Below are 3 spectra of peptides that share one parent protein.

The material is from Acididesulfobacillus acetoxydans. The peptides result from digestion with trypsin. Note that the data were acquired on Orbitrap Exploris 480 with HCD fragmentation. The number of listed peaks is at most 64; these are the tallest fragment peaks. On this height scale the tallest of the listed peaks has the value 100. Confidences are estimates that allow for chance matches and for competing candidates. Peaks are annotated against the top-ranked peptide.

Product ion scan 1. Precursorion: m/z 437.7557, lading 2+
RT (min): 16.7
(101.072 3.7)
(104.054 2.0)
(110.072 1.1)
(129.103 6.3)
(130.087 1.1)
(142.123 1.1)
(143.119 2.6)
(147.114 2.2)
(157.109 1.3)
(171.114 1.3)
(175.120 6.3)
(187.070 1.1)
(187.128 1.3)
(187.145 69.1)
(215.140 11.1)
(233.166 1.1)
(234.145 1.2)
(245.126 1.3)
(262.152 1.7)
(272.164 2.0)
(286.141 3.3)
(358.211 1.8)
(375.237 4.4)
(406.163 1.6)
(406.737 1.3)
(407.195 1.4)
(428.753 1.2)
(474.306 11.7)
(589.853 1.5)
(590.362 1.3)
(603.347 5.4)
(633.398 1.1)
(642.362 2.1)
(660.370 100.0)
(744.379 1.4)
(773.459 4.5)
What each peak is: y1 = 175.120 | y2 = 262.152 | y3 = 375.237 | y4 = 474.306 | y5 = 603.347 | y6 = 660.370 | y7 = 773.459 | b2 = 215.140 | b3 = 272.164 | y1-18 = 157.109 | y2-17 = 245.126 | y3-17 = 358.211 | y6-18 = 642.362 | a2 = 187.145 | precursor-18^2 = 428.753 | internal LG-28 = 143.119 | internal LG = 171.114 | internal GE = 187.070 | internal GEV = 286.141
Potential peptides:
1) TLGEVLSR, 99%

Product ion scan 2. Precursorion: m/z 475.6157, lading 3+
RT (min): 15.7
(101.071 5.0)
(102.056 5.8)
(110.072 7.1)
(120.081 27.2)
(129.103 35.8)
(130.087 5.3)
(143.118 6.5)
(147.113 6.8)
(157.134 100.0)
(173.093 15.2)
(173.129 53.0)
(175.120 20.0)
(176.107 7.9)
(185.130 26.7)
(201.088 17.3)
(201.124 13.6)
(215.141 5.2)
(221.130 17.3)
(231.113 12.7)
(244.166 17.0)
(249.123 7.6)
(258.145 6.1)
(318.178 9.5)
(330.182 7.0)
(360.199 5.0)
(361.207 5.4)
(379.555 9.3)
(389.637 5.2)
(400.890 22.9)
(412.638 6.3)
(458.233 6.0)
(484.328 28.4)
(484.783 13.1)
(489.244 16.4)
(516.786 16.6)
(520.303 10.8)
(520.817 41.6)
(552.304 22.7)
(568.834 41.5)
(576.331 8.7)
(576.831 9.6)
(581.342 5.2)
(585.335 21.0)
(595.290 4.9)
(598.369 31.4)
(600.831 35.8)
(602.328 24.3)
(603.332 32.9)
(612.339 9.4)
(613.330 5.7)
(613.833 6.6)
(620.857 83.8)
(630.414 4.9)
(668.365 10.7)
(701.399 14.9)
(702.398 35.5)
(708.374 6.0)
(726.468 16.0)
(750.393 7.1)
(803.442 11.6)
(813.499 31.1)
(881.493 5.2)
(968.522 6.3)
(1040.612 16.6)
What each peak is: y1 = 175.120 | y4 = 484.328 | y5 = 598.369 | y6 = 726.468 | y7 = 813.499 | y10^2 = 520.817 | y11^2 = 585.335 | y12^2 = 620.857 | b2 = 185.130 | b7 = 612.339 | y5-17 = 581.342 | y11-18^2 = 576.331 | y11-17^2 = 576.831 | a2 = 157.134 | internal GLS = 258.145 | immonium E = 102.056
Potential peptides:
1) AIAEGGLSKNPVLR, 99%
Apparently also in the isolation window: FTVIEANR/2 at m/z 475.26, with b2 = 249.123 | y3 = 360.199 | y4 = 489.244 | y5 = 602.328 | y6 = 701.399

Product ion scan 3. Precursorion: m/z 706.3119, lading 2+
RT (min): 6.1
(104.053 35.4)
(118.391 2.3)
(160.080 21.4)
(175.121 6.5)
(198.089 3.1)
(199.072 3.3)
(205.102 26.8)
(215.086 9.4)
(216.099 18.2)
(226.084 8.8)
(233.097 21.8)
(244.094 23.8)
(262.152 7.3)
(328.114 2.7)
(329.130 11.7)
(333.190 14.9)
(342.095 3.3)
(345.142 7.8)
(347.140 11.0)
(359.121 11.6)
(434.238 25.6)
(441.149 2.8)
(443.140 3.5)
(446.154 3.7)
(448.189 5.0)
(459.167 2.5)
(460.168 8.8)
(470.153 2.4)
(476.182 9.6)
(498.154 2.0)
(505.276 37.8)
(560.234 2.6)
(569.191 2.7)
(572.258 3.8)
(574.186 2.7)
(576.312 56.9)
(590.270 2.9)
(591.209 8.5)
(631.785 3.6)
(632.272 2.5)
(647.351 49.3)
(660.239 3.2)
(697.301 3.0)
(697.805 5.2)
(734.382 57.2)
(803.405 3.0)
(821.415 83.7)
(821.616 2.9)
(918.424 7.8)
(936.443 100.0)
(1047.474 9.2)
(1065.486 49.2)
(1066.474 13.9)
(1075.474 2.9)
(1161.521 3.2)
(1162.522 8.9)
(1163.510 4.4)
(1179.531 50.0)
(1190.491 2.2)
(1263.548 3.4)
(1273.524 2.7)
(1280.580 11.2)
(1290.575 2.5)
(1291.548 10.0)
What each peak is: y1 = 175.121 | y2 = 262.152 | y3 = 333.190 | y4 = 434.238 | y5 = 505.276 | y6 = 576.312 | y7 = 647.351 | y8 = 734.382 | y9 = 821.415 | y10 = 936.443 | y11 = 1065.486 | y12 = 1179.531 | y12^2 = 590.270 | y13 = 1280.580 | b2 = 233.097 | b3 = 347.140 | b4 = 476.182 | b5 = 591.209 | y9-18 = 803.405 | y10-18 = 918.424 | y11-18 = 1047.474 | y12-18 = 1161.521 | y13-17 = 1263.548 | y13-18^2 = 631.785 | b2-18 = 215.086 | b3-18 = 329.130 | b5-17 = 574.186 | b6-18 = 660.239 | a2 = 205.102 | a4 = 448.189 | precursor-17^2 = 697.805 | internal TN-18 = 198.089 | internal TN = 216.099 | internal NE-18 = 226.084 | internal NE = 244.094 | internal TNE = 345.142 | internal NED = 359.121 | internal NEDS = 446.154 | internal TNED = 460.168 | immonium M = 104.053
Potential peptides:
1) MTNEDSSAAATASR, 99%

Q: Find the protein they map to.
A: 2,3-bisphosphoglycerate-independent phosphoglycerate mutase (gpmI, A0A8S0X310).

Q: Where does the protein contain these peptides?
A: MTNEDSSAAATASR (1-14), AIAEGGLSKNPVLR (98-111), TLGEVLSR (327-334).

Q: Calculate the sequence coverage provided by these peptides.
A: 7% coverage, from 36 of 525 residues.